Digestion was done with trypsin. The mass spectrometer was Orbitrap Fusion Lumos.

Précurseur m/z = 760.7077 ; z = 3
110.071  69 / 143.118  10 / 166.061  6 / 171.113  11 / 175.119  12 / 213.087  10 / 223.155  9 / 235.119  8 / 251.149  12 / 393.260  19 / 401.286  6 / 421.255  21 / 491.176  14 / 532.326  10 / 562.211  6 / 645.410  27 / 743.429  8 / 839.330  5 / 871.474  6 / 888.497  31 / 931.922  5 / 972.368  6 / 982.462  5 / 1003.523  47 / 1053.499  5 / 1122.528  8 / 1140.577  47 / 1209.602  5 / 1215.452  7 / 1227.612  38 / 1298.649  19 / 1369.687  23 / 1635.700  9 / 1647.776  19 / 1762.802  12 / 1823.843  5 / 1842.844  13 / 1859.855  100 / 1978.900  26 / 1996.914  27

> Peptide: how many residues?
The peptide is 20 residues long.

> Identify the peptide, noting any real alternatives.
AVIHPDYDAASHDQDIMLLR
P(correct): 0.99
Alternatives: none found

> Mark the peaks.
y16 1859.855
imm(H) 110.071
y8 1003.523
y9 1140.577
y10 1227.612
y7 888.497
y5 645.410
y17 1996.914
y17-H2O 1978.900
y12 1369.687
b4 421.255
y11 1298.649
a4 393.260
y14 1647.776
internal PDYD 491.176
y16-NH3 1842.844
internal IH 251.149
y1 175.119
y15 1762.802
b2 171.113
a2 143.118
y4 532.326
internal PD 213.087
internal IH-CO 223.155
b15 1635.700
b11-H2O 1122.528
internal HP 235.119
internal PDYDA 562.211
y3 401.286
y7-NH3 871.474
b9 982.462
b10 1053.499
y10-H2O 1209.602

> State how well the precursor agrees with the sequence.
Computed m/z 760.7074, giving +0.4 ppm error.

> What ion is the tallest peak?
The identity of the m/z 1859.855 peak is y16: the last 16 residues (PDYDAASHDQDIMLLR), charge 1+.

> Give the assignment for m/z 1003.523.
mz=1003.523; ion=y8; description=the last 8 residues (DQDIMLLR), charge 1+